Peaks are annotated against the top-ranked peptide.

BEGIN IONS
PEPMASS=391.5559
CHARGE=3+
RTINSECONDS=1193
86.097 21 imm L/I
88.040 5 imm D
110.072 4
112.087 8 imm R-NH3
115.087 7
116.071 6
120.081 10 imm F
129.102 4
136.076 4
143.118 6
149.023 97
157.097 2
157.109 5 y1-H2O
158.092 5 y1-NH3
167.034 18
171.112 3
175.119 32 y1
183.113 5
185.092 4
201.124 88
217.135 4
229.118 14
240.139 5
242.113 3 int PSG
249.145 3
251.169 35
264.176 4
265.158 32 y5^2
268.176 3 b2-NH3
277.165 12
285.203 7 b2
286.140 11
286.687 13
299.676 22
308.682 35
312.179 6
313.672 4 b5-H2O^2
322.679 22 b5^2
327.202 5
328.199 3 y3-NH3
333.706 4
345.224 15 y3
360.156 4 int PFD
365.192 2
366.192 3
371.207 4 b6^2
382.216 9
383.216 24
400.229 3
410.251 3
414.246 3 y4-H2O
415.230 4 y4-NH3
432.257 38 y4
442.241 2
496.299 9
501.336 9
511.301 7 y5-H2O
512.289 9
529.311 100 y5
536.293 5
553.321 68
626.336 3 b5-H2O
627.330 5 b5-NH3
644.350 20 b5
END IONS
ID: RKPFDPSGIR
ID confidence: 99%
Also possible: none close
Error: -0.3 ppm
Matched intensity: 39%
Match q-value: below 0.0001
Protein match: Serine hydroxymethyltransferase (glyA, Q0RRM8)
Residues: 353-362
Measured neutral mass: 1171.646 Da

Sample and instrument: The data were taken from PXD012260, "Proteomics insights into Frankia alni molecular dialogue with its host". Taxon: Frankia alni ACN14a. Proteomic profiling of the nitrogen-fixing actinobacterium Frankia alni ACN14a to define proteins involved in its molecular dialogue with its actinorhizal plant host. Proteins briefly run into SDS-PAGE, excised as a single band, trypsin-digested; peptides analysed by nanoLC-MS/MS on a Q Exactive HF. The sample: strain: ACN14a. Protease for the digest: trypsin.